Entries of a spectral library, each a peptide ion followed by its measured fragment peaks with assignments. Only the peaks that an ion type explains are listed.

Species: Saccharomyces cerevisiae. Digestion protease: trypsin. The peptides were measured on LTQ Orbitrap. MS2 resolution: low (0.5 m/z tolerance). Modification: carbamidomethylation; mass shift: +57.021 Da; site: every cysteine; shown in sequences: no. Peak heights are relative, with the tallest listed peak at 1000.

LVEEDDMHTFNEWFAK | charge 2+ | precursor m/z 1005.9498
[365.35,84] y3;
[471.37,80] b4;
[551.35,242] y4;
[552.46,78] y4 13C;
[586.33,64] b5;
[680.44,88] y5;
[701.38,155] b6;
[713.67,63] y11++;
[794.43,256] y6;
[795.59,99] y6 13C;
[832.38,73] b7;
[835.81,346] y13++;
[897.60,67] b14++;
[900.32,545] y14++;
[941.65,362] y7;
[942.58,209] y7 13C;
[969.56,480] b8;
[970.64,176] b8 13C;
[997.31,1000] parent-H2O++;
[1042.50,625] y8;
[1043.64,333] y8 13C;
[1070.48,207] b9;
[1071.56,110] b9 13C;
[1179.60,615] y9;
[1180.73,351] y9 13C;
[1199.52,98] b10-H2O;
[1217.64,179] b10;
[1218.68,92] b10 13C;
[1310.70,357] y10;
[1311.78,273] y10 13C;
[1331.60,103] b11;
[1408.76,76] y11-NH3;
[1425.79,223] y11;
[1426.69,160] y11 13C;
[1442.66,75] b12-H2O;
[1460.66,315] b12;
[1461.80,262] b12 13C;
[1540.82,130] y12;
[1541.83,109] y12 13C;
[1646.76,186] b13;
[1647.87,216] b13 13C;
[1793.82,134] b14
Confidence in the match: 0.99

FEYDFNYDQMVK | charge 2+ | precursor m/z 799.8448
[277.19,152] b2;
[505.40,145] y4;
[555.24,153] b4;
[620.55,339] y5;
[661.87,316] y10++;
[702.40,143] b5;
[783.23,1000] y6;
[790.94,566] parent-H2O++;
[897.44,525] y7;
[962.37,465] b7-NH3;
[1044.43,628] y8;
[1159.63,474] y9;
[1322.77,838] y10;
[1452.43,422] b11
Confidence in the match: 0.99

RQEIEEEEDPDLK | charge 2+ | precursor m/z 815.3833
[260.21,56] y2;
[454.20,23] y4-H2O;
[472.33,233] y4;
[473.38,11] y4 13C;
[587.31,27] y5;
[656.58,21] b5;
[742.39,83] b12++;
[785.39,58] b6;
[786.34,10] b6 13C;
[914.54,36] b7;
[1043.55,81] b8;
[1044.50,14] b8 13C;
[1158.58,1000] b9;
[1159.55,144] b9 13C;
[1370.70,271] b11;
[1371.67,33] b11 13C;
[1483.67,51] b12
Confidence in the match: 0.99